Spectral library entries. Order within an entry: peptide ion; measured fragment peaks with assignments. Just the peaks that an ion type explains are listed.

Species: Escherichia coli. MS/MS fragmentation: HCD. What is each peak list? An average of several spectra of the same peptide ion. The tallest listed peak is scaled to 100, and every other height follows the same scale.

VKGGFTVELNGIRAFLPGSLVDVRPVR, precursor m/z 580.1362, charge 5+
228.1705=4[b2] 242.1134=4[int. PGS] 313.7085=91[y5++] 363.1659=4[int. GGFT] 371.2418=8[y3] 398.9035=24[y11+++] 420.7559=3[y7++] 489.2830=4[b5] 520.8148=10[y9++] 549.3252=36[y10++]
569.2935=13[int. PGSLVD] 572.3193=15[b6-H2O] 573.3308=4[b6-H2O isotope] 588.8473=3[y11-H2O++] 589.3421=6[y11-NH3++] 597.8515=100[y11++] 618.0356=20[y17+++] 626.4107=9[y5] 654.3934=4[y12++] 656.0500=57[y18+++]
671.3892=4[b7-H2O] 689.3987=14[b7] 693.7447=48[y19+++] 721.9090=13[b14++] 724.4117=7[y6-NH3] 736.7587=66[y20+++] 769.7834=10[y21+++] 786.9332=4[b15-NH3++] 795.4441=18[b15++] 823.4802=5[y7-NH3]
851.9853=9[b16++]
Confidence in the match: 99%

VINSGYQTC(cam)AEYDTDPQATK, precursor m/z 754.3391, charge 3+
129.1029=16[y1-H2O] 130.0857=9[y1-NH3] 133.0425=11[imm(C(cam))] 136.0758=78[imm(Y)] 147.1133=13[y1] 185.1652=46[a2] 201.0865=13[int. AE] 202.0819=8[int. NS] 213.1597=19[b2] 226.1190=17[int. PQ]
232.0743=6[int. C(cam)A] 248.1598=9[y2] 259.1028=9[int. NSG] 262.0847=6[int. TC(cam)] 279.0962=7[int. YD] 293.1123=6[int. EY] 297.1538=13[int. PQA] 319.1978=16[y3] 327.2023=5[b3] 361.1164=5[int. C(cam)AE]
398.2026=5[int. PQAT] 422.1641=5[int. NSGY] 526.2930=5[y5-H2O] 544.3094=100[y5] 659.3311=9[y6] 760.3813=20[y7] 761.3754=6[y7 isotope] 875.4141=32[y8] 876.4048=12[y8 isotope] 1020.4563=7[y9-H2O]
1038.4742=33[y9] 1238.5398=9[y11]
Confidence in the match: 99%

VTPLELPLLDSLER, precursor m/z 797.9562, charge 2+
171.1135=3[int. TP-CO] 173.1291=9[a2] 175.1197=10[y1] 183.1134=2[b2-H2O] 199.1085=2[int. TP] 201.1241=9[b2] 229.1187=4[int. LD] 280.1666=4[b3-H2O] 298.1767=2[b3] 312.1929=3[int. TPL]
356.2197=3[int. LEL] 439.2572=3[int. PLLD] 441.2378=4[int. TPLE] 471.7677=3[y8++] 504.2801=12[y4] 522.2934=2[b5-H2O] 528.3090=2[y9++] 540.3040=3[b5] 619.3071=5[y5] 635.3748=3[b6-H2O]
653.3850=2[b6] 697.9008=9[y12++] 732.3909=5[y6] 845.4746=4[y7] 925.5014=2[y8-NH3] 942.5284=100[y8] 1055.6110=23[y9] 1166.6417=3[y10-H2O] 1184.6562=22[y10] 1297.7412=6[y11]
1394.7937=11[y12]
Confidence in the match: 99%